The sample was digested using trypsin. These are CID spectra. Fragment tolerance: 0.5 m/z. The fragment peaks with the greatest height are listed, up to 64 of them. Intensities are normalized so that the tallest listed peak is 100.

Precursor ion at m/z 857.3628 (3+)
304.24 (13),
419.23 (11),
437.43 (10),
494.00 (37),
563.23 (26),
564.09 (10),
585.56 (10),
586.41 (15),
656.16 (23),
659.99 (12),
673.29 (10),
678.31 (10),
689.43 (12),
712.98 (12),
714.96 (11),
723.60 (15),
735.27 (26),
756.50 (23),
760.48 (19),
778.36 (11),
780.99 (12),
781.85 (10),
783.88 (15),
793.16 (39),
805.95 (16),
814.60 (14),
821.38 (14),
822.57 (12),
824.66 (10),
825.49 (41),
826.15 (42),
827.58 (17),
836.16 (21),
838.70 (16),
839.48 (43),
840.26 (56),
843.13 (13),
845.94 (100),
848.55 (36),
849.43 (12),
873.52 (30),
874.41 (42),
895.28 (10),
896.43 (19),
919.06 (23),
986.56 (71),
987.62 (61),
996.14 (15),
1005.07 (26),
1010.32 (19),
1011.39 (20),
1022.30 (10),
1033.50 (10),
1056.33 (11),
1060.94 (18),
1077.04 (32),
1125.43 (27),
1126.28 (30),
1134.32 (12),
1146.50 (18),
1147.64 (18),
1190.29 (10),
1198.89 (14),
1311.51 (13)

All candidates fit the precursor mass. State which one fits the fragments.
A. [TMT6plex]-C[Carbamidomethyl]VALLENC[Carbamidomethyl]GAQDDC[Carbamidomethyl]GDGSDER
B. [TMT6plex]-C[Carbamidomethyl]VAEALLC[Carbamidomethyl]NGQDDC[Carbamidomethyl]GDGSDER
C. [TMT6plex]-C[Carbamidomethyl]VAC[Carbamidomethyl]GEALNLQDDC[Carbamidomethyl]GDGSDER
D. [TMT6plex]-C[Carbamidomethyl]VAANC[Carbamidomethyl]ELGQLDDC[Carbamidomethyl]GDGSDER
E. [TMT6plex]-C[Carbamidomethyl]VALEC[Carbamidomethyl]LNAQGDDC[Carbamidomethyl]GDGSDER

The peptide is [TMT6plex]-C[Carbamidomethyl]VAEALLC[Carbamidomethyl]NGQDDC[Carbamidomethyl]GDGSDER (B). b and y ion matches: 9 for A, 17 for B, 8 for C, 9 for D and 10 for E.

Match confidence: 99%
Interpreted peaks: y2 at 304.24 | y3 at 419.23 | b7^2 at 494.00 | y5 at 563.23 | y5 M+1 at 564.09 | y6 at 678.31 | b4 at 689.43 | y13^2 at 712.98 | b11^2 at 723.60 | y7 at 735.27 | b5 at 760.48 | b12^2 at 780.99 | y14-18^2 at 783.88 | y14^2 at 793.16 | b13^2 at 838.70 | b6 at 873.52 | y8 at 895.28 | b7 at 986.56 | y9 at 1010.32 | y10 at 1125.43 | b8 at 1146.50